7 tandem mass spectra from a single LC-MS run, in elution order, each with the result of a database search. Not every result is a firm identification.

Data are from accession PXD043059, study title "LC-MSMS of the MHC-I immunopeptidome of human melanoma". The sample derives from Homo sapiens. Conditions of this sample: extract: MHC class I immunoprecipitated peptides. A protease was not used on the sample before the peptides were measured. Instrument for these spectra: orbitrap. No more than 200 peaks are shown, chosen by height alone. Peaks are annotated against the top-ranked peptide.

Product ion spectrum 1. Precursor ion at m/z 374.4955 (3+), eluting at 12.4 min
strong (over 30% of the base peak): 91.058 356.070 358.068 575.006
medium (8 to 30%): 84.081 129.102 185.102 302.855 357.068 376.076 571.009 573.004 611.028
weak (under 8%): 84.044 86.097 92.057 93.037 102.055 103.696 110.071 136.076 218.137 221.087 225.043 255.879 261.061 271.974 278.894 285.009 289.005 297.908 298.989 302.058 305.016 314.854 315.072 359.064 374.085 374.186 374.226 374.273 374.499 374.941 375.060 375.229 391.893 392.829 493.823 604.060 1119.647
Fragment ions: none
First choice: none found

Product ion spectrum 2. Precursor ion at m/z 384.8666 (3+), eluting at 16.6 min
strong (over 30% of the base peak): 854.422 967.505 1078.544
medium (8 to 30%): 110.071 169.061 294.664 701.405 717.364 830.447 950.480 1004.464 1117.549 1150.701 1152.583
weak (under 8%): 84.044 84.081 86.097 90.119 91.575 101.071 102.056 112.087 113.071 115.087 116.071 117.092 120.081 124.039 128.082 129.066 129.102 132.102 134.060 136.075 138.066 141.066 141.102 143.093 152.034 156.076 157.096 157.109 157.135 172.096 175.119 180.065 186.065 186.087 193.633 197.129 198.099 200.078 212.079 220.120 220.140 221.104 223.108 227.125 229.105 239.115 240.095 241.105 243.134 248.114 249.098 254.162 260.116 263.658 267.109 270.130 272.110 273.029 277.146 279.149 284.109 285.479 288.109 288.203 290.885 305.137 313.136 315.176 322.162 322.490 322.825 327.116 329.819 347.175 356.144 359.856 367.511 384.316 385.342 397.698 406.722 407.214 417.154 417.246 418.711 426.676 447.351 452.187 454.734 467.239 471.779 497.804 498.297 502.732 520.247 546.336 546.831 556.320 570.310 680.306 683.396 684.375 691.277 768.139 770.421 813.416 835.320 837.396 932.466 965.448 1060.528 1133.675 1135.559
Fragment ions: y1+ 132.102, y2+ 288.203, y3+ 417.246, y5+ 701.405, y6+ 830.447, y7+ 967.505, b2+ 186.087, b4+ 452.187, y4-NH3+ 556.320, y5-H2O+ 683.396, y5-NH3+ 684.375, y6-NH3+ 813.416, y6-H2O++ 406.722, y6-NH3++ 407.214, y7-NH3+ 950.480, y8-NH3+ 1078.544, b2-NH3+ 169.061, b3-H2O+ 305.137, b8-NH3+ 1004.464, b8-NH3++ 502.732, precursor+ 1152.583, int HE-CO 239.115, int HE-H2O 249.098, int HE 267.109, int QRER 570.310, imm. E-H2O 84.044, imm. L/I 86.097, imm. Q 101.071, imm. E 102.056, imm. H 110.071, imm. R-NH3 112.087
First choice: GQHEQRERL
Confidence in the match: 0.98
Taxon: Homo sapiens

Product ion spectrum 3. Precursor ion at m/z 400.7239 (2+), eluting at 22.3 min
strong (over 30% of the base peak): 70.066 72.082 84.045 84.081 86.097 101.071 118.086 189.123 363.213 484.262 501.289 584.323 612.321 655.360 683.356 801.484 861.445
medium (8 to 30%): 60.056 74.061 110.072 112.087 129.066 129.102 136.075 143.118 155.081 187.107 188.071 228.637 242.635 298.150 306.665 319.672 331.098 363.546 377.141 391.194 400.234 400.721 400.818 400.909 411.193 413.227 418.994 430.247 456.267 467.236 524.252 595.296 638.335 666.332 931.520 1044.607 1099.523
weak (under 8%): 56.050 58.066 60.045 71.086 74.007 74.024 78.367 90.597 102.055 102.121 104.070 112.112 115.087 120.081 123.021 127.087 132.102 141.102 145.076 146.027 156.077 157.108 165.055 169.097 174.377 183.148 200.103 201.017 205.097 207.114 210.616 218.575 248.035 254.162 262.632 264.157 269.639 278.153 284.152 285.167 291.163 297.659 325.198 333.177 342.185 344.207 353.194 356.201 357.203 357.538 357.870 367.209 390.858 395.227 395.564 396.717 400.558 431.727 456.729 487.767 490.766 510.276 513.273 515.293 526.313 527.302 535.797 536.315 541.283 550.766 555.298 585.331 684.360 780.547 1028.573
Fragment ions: y1+ 118.086, y2+ 189.123, b2+ 129.066, b3+ 285.167, b4+ 356.201, b5+ 413.227, b5++ 207.114, b6+ 484.262, b6++ 242.635, b7+ 612.321, b7++ 306.665, b8+ 683.356, b8++ 342.185, b6-NH3+ 467.236, b7-NH3+ 595.296, b7-H2O++ 297.659, b7-NH3++ 298.150, b8-NH3+ 666.332, b8-H2O++ 333.177, a2+ 101.071, a6+ 456.267, a7+ 584.323, a8+ 655.360, precursor++ 400.721, int AQ 200.103, imm. V 72.082, imm. Q-NH3 84.045, imm. R-NH3 112.087, b4+ M+1 357.203, a7+ M+1 585.331, b8+ M+1 684.360
First choice: GARAGAQAV
Confidence in the match: 0.95
Taxon: Homo sapiens

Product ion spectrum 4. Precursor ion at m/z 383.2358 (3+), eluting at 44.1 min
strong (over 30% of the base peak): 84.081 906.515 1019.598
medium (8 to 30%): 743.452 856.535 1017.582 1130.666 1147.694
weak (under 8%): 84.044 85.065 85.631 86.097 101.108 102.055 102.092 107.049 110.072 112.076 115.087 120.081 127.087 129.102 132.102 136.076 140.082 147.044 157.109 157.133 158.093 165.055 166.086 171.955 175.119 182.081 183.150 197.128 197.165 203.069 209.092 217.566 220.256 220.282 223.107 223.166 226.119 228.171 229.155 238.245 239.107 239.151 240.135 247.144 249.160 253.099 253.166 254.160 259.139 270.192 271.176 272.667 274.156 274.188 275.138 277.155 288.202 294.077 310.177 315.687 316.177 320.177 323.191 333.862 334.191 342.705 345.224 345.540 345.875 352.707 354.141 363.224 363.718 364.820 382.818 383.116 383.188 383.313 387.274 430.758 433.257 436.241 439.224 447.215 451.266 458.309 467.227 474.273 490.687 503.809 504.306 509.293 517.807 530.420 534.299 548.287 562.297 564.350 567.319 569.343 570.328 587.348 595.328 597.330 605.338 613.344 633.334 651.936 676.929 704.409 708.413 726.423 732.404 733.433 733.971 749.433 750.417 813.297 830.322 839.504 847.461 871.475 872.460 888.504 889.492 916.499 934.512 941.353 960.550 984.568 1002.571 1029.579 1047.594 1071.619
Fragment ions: none
First choice: none found

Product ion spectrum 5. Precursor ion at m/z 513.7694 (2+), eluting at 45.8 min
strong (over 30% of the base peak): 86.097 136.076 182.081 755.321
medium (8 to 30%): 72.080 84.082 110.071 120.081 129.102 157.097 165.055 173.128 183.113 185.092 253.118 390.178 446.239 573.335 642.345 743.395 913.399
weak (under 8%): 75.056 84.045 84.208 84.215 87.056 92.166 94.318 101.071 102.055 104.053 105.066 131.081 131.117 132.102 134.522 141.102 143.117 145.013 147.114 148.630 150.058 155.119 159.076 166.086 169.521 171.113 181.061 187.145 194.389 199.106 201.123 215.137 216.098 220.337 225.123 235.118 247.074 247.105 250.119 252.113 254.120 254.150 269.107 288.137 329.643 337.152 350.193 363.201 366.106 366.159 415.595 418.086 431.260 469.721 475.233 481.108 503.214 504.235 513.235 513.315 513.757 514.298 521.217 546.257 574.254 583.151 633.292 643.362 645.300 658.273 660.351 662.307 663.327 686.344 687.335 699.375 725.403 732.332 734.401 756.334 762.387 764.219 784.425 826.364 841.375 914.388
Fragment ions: none
First choice: no reliable match
Some peaks fit a peptide that may have been co-isolated: ISAPHMHAY, charge 2, m/z 513.75; its peaks: y1+ 182.081, b2+ 201.123, y2+ 253.118, y3+ 390.178, y4+ 521.217, y5+ 658.273, y7+ 826.364, y8+ 913.399

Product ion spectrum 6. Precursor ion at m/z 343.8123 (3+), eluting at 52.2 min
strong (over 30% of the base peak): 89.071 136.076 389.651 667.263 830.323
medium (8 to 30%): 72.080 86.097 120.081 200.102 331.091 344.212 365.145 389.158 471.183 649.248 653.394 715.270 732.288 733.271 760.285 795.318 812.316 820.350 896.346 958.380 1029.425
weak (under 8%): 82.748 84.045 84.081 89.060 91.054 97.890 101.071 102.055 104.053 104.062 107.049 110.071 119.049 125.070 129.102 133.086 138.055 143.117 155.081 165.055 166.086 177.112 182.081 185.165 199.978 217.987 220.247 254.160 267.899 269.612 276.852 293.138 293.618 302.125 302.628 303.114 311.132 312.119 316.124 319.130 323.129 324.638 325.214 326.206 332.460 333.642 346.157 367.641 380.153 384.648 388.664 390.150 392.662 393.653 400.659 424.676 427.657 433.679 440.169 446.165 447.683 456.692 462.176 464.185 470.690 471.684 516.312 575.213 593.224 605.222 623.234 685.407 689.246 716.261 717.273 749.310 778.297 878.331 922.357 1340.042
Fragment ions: none
First choice: none found

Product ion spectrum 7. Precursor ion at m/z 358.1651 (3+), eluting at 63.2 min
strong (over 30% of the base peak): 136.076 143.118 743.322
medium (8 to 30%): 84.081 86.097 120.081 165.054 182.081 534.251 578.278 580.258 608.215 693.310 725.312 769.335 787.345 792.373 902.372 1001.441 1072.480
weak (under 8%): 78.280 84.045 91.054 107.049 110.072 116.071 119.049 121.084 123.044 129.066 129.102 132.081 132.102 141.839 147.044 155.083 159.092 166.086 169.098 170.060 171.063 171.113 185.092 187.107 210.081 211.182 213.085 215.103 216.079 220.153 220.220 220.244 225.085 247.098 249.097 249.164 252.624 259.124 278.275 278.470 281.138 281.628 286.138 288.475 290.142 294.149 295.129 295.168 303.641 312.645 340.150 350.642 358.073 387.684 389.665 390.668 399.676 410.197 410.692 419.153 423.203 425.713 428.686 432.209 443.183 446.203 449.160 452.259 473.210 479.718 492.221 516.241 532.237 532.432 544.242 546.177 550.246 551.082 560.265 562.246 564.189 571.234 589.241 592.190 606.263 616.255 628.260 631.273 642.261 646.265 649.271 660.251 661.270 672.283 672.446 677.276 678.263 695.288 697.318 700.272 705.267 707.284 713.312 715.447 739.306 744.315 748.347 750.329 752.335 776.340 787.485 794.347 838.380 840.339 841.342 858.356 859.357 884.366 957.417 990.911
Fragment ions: none
First choice: unknown